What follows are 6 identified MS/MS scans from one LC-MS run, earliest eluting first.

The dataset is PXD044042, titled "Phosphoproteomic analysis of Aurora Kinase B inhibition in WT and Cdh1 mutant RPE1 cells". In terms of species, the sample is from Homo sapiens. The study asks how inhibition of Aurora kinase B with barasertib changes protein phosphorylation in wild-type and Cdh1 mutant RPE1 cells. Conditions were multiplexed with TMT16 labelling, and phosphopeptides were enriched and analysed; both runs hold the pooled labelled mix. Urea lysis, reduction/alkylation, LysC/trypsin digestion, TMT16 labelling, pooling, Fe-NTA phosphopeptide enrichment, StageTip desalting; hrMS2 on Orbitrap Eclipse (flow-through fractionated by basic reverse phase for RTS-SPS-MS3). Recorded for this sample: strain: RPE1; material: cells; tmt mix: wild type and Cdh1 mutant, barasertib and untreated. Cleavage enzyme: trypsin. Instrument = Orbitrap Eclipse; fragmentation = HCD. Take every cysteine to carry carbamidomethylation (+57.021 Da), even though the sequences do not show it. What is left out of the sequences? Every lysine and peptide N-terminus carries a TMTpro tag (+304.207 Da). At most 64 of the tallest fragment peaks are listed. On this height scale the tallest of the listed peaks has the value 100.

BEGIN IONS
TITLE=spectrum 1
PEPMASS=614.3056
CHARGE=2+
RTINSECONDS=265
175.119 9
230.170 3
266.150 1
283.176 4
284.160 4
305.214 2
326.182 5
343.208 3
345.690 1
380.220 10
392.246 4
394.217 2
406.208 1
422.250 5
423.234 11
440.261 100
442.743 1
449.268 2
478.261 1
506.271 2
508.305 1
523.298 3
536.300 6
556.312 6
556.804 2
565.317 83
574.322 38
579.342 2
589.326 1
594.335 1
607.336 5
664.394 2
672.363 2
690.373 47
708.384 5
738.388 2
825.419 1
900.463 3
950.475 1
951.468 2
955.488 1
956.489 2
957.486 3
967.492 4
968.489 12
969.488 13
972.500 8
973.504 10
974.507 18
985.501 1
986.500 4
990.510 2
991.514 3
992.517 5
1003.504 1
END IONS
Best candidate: SGSAT(ph)PPAR (0.99)
PTMs: phosphorylation on T5 | Backbone bonds with an ion: 7 of 8
Marked peaks: 175.119 -> y1+, 266.150 -> int(PPA), 305.214 -> tag ion, 326.182 -> y3-NH3+, 343.208 -> y3+, 392.246 -> b1+, 422.250 -> y4-H2O+, 423.234 -> y4-NH3+, 440.261 -> y4+, 449.268 -> b2+, 508.305 -> a3+, 523.298 -> y5-H3PO4+, 536.300 -> b3+, 565.317 -> prec-H3PO4++, 579.342 -> a4+, 589.326 -> b4-H2O+, 594.335 -> y6-H3PO4+, 607.336 -> b4+, 690.373 -> b5-H3PO4+, 738.388 -> y8-H3PO4+

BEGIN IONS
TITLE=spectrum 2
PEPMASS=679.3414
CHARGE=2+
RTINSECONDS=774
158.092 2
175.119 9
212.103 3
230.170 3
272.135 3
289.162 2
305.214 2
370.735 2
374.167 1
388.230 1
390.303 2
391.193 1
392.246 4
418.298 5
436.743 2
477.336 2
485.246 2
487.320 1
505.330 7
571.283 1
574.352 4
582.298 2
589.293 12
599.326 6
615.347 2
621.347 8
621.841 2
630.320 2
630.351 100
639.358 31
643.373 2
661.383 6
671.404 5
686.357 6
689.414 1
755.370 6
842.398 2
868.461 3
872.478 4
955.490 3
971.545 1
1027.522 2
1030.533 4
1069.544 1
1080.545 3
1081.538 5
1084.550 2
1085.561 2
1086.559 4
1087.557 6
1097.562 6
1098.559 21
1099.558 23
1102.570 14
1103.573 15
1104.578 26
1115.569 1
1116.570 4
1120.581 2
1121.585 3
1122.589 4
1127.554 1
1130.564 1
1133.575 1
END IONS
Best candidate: SIS(ph)SPNVNR (0.95)
PTMs: phosphorylation on S3 | Backbone bonds with an ion: 7 of 8
Marked peaks: 158.092 -> y1-NH3+, 175.119 -> y1+, 212.103 -> int(PN), 272.135 -> y2-NH3+, 289.162 -> y2+, 305.214 -> tag ion, 388.230 -> y3+, 392.246 -> b1+, 477.336 -> a2+, 485.246 -> y4-NH3+, 487.320 -> b2-H2O+, 505.330 -> b2+, 574.352 -> b3-H3PO4+, 582.298 -> y5-NH3+, 599.326 -> y5+, 630.351 -> prec-H3PO4++, 661.383 -> b4-H3PO4+, 686.357 -> y6+, 868.461 -> y8-H3PO4+, 872.478 -> b6-H3PO4+, 971.545 -> b7-H3PO4+

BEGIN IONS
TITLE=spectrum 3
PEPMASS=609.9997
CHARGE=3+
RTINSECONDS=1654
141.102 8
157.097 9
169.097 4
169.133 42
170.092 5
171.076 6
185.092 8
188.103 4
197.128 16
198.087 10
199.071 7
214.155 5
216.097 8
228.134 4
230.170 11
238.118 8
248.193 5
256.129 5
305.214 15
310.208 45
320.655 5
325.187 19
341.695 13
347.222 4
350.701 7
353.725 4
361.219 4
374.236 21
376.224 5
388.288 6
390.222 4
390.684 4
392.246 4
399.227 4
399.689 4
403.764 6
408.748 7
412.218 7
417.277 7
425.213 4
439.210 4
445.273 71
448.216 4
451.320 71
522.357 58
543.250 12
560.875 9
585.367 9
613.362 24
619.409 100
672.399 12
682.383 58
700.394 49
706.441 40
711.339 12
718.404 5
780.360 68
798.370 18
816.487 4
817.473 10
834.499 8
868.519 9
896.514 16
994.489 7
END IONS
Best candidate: S(ph)APASPVQSPAK (0.99)
PTMs: phosphorylation on S1 | Backbone bonds with an ion: 8 of 11
Marked peaks: 141.102 -> int(AP-CO), 157.097 -> int(SP-CO), 169.097 -> int(AP), 169.133 -> int(PV-CO), 185.092 -> int(SP), 188.103 -> int(QS-CO), 197.128 -> int(PV), 198.087 -> int(QS-H2O), 216.097 -> int(QS), 228.134 -> int(VQ), 238.118 -> int(PAS-H2O), 256.129 -> int(PAS), 305.214 -> tag ion, 310.208 -> y3++, 325.187 -> int(PVQ), 353.725 -> y4++, 408.748 -> y5-H2O++, 412.218 -> int(SPVQ), 445.273 -> b2-H3PO4+, 451.320 -> y1+, 522.357 -> y2+, 543.250 -> b2+, 613.362 -> b4-H3PO4+, 619.409 -> y3+, 700.394 -> b5-H3PO4+, 706.441 -> y4+, 711.339 -> b4+, 780.360 -> b5-H2O+, 798.370 -> b5+, 816.487 -> y5-H2O+, 817.473 -> y5-NH3+, 834.499 -> y5+, 896.514 -> b7-H3PO4+, 994.489 -> b7+

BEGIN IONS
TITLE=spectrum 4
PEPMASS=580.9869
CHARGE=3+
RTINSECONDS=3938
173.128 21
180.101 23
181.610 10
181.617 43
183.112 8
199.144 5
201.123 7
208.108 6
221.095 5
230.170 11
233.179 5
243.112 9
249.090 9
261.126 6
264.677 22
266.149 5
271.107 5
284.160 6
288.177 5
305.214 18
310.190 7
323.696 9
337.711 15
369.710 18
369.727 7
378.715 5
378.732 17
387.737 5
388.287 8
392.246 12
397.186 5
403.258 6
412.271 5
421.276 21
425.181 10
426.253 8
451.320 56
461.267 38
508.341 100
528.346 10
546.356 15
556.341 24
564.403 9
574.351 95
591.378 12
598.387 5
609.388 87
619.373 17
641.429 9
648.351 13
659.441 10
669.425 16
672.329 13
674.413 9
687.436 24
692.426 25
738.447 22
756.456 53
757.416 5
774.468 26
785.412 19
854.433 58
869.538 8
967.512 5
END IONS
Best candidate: SS(ph)LLSLM(ox)TGK (0.98)
PTMs: phosphorylation on S2 and oxidation on M7 | Backbone bonds with an ion: 7 of 9
Marked peaks: 173.128 -> int(LS-CO), 183.112 -> int(LS-H2O), 201.123 -> int(LS), 221.095 -> int(M(ox)T-CO), 249.090 -> int(M(ox)T), 261.126 -> int(LM(ox)), 305.214 -> tag ion, 369.710 -> y4-H2O++, 378.715 -> y4++, 392.246 -> b1+, 426.253 -> y5-H2O++, 451.320 -> y1+, 461.267 -> b2-H3PO4+, 508.341 -> y2+, 574.351 -> b3-H3PO4+, 591.378 -> y3-H2O+, 609.388 -> y3+, 672.329 -> b3+, 687.436 -> b4-H3PO4+, 692.426 -> y4-CH4SO+, 757.416 -> a4+, 774.468 -> b5-H3PO4+, 785.412 -> b4+, 854.433 -> b5-H2O+, 967.512 -> b6-H2O+

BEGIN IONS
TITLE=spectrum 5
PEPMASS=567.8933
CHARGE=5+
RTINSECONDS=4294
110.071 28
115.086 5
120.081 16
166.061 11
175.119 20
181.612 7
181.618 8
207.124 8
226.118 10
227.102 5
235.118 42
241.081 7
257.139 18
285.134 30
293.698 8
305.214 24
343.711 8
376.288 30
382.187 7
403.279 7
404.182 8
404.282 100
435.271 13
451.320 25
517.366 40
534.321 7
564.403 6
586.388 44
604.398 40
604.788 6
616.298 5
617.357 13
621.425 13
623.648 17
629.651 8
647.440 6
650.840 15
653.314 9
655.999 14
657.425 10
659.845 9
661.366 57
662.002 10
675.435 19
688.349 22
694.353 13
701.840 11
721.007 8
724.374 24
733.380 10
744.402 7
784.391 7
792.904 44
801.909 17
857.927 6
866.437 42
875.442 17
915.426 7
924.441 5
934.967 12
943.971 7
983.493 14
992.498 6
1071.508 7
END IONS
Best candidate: VLSAPPHFHFGQTNRT(ph)PEFLR (0.90) or VLSAPPHFHFGQT(ph)NRTPEFLR (0.05)
The site of the modification is ambiguous.
PTMs: phosphorylation on T16 | Backbone bonds with an ion: 8 of 20
Marked peaks (first sequence): 110.071 -> immonium H, 120.081 -> immonium F, 175.119 -> y1+, 207.124 -> int(PH-CO), 227.102 -> int(PE), 235.118 -> int(PH), 257.139 -> int(HF-CO), 285.134 -> int(HF), 305.214 -> tag ion, 376.288 -> a1+, 382.187 -> int(PHF), 404.282 -> b1+, 435.271 -> y3+, 517.366 -> b2+, 586.388 -> b3-H2O+, 604.398 -> b3+, 616.298 -> int(PPHFH), 647.440 -> a4+, 650.840 -> y11-H3PO4++, 657.425 -> b4-H2O+, 661.366 -> y5+, 675.435 -> b4+, 721.007 -> y17+++, 724.374 -> y12-H3PO4++, 744.402 -> y6-H3PO4+, 792.904 -> y13-H3PO4++, 866.437 -> y14-H3PO4++, 915.426 -> y14++, 934.967 -> y15-H3PO4++, 983.493 -> y16-H3PO4++

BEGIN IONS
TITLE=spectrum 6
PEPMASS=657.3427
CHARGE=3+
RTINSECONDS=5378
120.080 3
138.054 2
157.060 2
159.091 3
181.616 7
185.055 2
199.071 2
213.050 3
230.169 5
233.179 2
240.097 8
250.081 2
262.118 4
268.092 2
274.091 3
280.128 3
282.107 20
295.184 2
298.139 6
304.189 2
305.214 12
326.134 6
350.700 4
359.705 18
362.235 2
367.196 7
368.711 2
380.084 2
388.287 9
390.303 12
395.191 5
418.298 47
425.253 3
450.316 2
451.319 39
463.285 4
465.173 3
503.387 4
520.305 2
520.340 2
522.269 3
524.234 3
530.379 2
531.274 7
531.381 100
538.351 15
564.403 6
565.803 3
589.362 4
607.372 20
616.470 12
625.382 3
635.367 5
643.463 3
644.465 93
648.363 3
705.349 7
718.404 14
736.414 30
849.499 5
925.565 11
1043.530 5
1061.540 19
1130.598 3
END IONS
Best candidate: ILIPS(ph)DIES(ph)SK (0.98)
PTMs: phosphorylation on S5 and phosphorylation on S9 | Backbone bonds with an ion: 6 of 10
Marked peaks: 304.189 -> y3-H3PO4++, 305.214 -> tag ion, 368.711 -> y4-H3PO4++, 380.084 -> int(PS(ph)D), 390.303 -> a1+, 418.298 -> b1+, 425.253 -> y5-H3PO4++, 451.319 -> y1+, 503.387 -> a2+, 520.340 -> y2-H2O+, 531.381 -> b2+, 538.351 -> y2+, 607.372 -> y3-H3PO4+, 616.470 -> a3+, 644.465 -> b3+, 705.349 -> y3+, 736.414 -> y4-H3PO4+, 849.499 -> y5-H3PO4+, 925.565 -> b6-H3PO4+